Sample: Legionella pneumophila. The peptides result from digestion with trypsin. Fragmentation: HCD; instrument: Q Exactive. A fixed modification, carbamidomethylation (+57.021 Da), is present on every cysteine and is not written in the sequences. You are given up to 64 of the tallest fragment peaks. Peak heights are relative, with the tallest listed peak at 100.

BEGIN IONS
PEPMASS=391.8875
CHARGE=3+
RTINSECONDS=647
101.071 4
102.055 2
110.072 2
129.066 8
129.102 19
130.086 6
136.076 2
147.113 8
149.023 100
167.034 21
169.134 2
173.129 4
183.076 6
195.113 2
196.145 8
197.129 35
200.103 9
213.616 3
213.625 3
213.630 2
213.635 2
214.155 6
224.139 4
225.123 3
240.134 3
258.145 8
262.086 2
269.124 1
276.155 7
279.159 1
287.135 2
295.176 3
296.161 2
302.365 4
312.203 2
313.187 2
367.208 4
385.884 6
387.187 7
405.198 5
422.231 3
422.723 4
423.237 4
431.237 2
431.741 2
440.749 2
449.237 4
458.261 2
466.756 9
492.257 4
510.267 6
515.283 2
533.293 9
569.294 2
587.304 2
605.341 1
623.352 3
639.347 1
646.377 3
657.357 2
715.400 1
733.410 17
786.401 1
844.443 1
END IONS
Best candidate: QIAQSLKEEK
Match probability: 99%
Elemental formula: C50H88N14O18 | Calculated mass: 1172.6401 Da | Precursor mass error: +0.5 ppm | Backbone bonds with an ion: 8 of 9
Explained peaks: 147.11 y(1)+, 276.16 y(2)+, 405.20 y(3)+, 533.29 y(4)+, 646.38 y(5)+, 733.41 y(6)+, 367.21 y(6)++, 431.24 y(7)++, 466.76 y(8)++, 313.19 b(3)+, 129.10 y(1)-H2O+, 130.09 y(1)-NH3+, 258.15 y(2)-H2O+, 387.19 y(3)-H2O+, 515.28 y(4)-H2O+, 715.40 y(6)-H2O+, 844.44 y(7)-NH3+, 422.23 y(7)-H2O++, 422.72 y(7)-NH3++, 224.14 b(2)-H2O+, 225.12 b(2)-NH3+, 295.18 b(3)-H2O+, 296.16 b(3)-NH3+, 423.24 b(4)-H2O+, 510.27 b(5)-H2O+, 623.35 b(6)-H2O+, 440.75 b(8)-H2O++, 101.07 a(1)+, 214.16 a(2)+, 385.88 parent-H2O+++, 269.12 internal AQS-H2O, 287.14 internal AQS, 458.26 internal SLKE, 102.06 Imm-E, 431.74 y(7)++ isotope